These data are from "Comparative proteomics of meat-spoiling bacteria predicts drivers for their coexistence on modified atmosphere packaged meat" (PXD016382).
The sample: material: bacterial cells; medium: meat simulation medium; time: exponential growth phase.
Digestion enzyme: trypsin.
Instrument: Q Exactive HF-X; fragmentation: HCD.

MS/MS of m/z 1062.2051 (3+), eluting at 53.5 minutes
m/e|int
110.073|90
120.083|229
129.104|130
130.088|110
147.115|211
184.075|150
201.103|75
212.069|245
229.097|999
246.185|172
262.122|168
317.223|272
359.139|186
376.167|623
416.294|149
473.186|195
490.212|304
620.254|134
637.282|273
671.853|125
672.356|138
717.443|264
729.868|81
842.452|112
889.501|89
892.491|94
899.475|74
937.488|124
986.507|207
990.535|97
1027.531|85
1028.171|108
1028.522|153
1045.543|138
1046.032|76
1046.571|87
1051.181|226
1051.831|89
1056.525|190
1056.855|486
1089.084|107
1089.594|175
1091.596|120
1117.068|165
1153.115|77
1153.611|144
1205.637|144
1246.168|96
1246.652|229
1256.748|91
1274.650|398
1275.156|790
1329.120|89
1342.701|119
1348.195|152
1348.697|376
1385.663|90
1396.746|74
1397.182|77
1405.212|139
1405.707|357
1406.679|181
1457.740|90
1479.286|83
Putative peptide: NNFNFGGEQSGHIVLLDHNTTGDGMLVAVK
Chance of being right: 99%
Modified residues: none | Precursor error: +16.5 ppm | Backbone bonds with an ion: 17 of 29 | Protein match: Phosphoglucosamine mutase (glmM, A0A1D2JTH2) | Residues: 320-349 | Taxon: Brochothrix thermosphacta | Observed mass: 3183.593 Da | Residues the ladder does not order: G6-E8, S10-V14, L15-D17, G22-D23, G24-L26
Interpreted peaks: 110.073: imm H; 120.083: imm F; 129.104: y1-H2O; 130.088: y1-NH3; 147.115: y1; 201.103: a2; 212.069: b2-NH3; 229.097: b2; 246.185: y2; 262.122: int(NF); 317.223: y3; 359.139: b3-NH3; 376.167: b3; 416.294: y4; 473.186: b4-NH3; 490.212: b4; 620.254: b5-NH3; 637.282: b5; 671.853: y13++; 672.356: y13++ iso1; 717.443: y7; 842.452: y16++; 889.501: y9; 990.535: y10; 1056.525: p-NH3+++; 1056.855: p-NH3+++ iso1; 1089.084: y21++; 1089.594: y21++ iso1; 1091.596: y11; 1153.115: y22++; 1153.611: y22++ iso1; 1205.637: y12; 1342.701: y13; 1348.195: y26++; 1348.697: y26++ iso1; 1405.212: y27++; 1405.707: y27++ iso1